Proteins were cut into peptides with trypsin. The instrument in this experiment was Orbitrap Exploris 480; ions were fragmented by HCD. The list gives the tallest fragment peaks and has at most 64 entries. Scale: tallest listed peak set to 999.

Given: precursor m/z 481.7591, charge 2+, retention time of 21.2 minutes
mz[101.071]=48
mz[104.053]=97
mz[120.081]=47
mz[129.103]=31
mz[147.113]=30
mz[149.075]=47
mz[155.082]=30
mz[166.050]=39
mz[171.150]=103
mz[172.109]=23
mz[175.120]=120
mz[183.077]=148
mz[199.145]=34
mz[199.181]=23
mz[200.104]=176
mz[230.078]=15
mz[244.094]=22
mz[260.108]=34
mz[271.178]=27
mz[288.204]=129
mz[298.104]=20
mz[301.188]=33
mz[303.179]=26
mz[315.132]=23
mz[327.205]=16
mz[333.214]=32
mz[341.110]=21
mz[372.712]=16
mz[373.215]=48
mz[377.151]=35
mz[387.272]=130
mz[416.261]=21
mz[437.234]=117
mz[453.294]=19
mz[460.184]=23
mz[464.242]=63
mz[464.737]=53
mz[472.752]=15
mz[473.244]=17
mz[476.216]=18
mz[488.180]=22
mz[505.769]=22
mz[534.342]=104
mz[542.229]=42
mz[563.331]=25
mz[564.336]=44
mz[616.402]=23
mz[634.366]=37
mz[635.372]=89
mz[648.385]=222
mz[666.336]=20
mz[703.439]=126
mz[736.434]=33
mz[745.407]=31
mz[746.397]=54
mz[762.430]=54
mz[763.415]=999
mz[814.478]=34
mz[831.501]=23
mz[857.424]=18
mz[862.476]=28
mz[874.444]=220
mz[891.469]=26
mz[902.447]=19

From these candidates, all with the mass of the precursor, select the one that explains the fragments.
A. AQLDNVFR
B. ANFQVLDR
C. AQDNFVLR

Best fit: C
Matches (b and y ions) = 4 for A, 2 for B and 9 for C.

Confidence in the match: 0.99
Assigned peaks:
101.071 → imm Q
120.081 → imm F
172.109 → a2
175.120 → y1
183.077 → b2-NH3
200.104 → b2
230.078 → int DN
244.094 → int QD
271.178 → y2-NH3
288.204 → y2
298.104 → b3-NH3
315.132 → b3
387.272 → y3
437.234 → y7-H2O++
472.752 → p-H2O++
473.244 → p-NH3++
476.216 → int DNFV
534.342 → y4
648.385 → y5
745.407 → y6-H2O
763.415 → y6
874.444 → y7-NH3
891.469 → y7
Probably mixed in: MQSGLLSVK/2 at m/z 481.77, with y1 147.113, b2 260.108, y3 333.214, y6 616.402, y7 703.439, y8 831.501